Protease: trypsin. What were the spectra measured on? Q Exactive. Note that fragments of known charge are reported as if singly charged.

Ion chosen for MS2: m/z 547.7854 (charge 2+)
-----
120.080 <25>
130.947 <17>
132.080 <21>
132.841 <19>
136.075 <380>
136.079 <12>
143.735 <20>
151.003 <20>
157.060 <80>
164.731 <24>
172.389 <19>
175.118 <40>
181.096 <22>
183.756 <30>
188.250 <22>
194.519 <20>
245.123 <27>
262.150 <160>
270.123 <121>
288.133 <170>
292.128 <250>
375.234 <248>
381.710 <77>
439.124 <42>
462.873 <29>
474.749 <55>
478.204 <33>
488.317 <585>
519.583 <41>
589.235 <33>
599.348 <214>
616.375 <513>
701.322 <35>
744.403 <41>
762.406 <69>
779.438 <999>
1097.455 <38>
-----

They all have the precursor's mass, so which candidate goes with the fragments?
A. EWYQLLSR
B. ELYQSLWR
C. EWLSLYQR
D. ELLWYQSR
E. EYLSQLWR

Best fit: A
The matched b and y ions number 6 for A, 1 for B, 2 for C, 2 for D and 1 for E.

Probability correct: 0.99
Assignments:
y1 175.118
y2 262.150
y3 375.234
y4 488.317
y5 616.375
y6 779.438
y2-NH3 245.123
y5-NH3 599.348
y6-NH3 762.406
y6-NH3 2+ 381.710
y7-NH3 2+ 474.749
b4-H2O 589.235
a2 288.133
internal YQ 292.128
internal WYQ 478.204
imm. Y 136.075